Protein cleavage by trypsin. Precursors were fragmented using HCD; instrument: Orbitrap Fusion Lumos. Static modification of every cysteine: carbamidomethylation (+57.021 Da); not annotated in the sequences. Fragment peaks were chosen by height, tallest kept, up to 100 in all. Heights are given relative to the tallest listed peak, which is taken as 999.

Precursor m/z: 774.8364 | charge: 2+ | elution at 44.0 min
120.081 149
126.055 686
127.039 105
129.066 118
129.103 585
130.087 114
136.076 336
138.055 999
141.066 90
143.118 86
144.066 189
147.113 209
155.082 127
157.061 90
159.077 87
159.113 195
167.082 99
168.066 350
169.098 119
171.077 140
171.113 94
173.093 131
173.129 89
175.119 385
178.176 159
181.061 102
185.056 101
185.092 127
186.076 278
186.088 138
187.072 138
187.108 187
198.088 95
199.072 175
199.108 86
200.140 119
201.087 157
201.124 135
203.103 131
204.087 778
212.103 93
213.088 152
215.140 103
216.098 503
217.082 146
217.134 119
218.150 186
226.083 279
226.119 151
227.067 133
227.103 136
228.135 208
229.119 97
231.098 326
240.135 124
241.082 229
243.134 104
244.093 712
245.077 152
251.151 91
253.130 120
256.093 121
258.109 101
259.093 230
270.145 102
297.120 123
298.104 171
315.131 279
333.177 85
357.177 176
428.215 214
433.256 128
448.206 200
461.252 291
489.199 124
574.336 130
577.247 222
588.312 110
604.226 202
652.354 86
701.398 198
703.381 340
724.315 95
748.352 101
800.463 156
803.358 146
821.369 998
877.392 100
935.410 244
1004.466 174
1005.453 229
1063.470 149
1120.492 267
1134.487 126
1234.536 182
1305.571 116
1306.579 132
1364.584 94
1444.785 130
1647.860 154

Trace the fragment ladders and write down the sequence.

Neutral precursor mass: 1547.658 Da, from m/z 774.8364 at charge 2+.

From a start of water plus a proton (19.018), the y ions read from the C-terminal end:
y1 147.113: +128.095 = K
y2 218.150: +71.037 = A
y3 333.177: +115.027 = D
y4 448.206: +115.029 = D
y5 577.247: +129.041 = E
y6 724.315: +147.068 = F
y7 821.369: +97.054 = P
y8 935.410: +114.041 = N
y(n) 1063.470: +128.060 = possibly Q, or A + G
y(n) 1120.492: +57.022 = G
y(n) 1234.536: +114.044 = N
y(n) 1305.571: +71.035 = A
Last y ion to whole peptide (MH+): 243.09 = possibly D + Q, or E + N, or G + W

b series, N-terminal residue first, counted from a proton (1.007):
b2 244.093: +243.086 = possibly D + Q, or E + N, or G + W
b3 315.131: +71.038 = A

Partial sequence: {243.086}ANG{128.060}NPFEDDAK.

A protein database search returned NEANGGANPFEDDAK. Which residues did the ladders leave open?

243.086 = NE (calculated 243.086)
128.060 = GA (calculated 128.059)
Total: 1547.649 Da calculated, 1547.658 Da from the precursor.

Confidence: very high, 99%
Matched peaks: 147.113 -> y_1 +K; 218.150 -> y_2 +A; 333.177 -> y_3 +D; 448.206 -> y_4 +D; 577.247 -> y_5 +E; 724.315 -> y_6 +F; 821.369 -> y_7 +P; 935.410 -> y_8 +N; 1063.470 -> y_10 +GA; 1120.492 -> y_11 +G; 1234.536 -> y_12 +N; 1305.571 -> y_13 +A; 244.093 -> b_2 +NE; 315.131 -> b_3 +A; 129.103 -> y_1-H2O; 130.087 -> y_1-NH3; 200.140 -> y_2-H2O; 201.124 -> y_2-NH3; 803.358 -> y_7-H2O; 226.083 -> b_2-H2O; 227.067 -> b_2-NH3; 297.120 -> b_3-H2O; 298.104 -> b_3-NH3; 216.098 -> a_2; 186.088 -> internal-GGA; 489.199 -> internal-PFED; 604.226 -> internal-PFEDD; 120.081 -> imm(F); 1306.579 -> y_13 isotope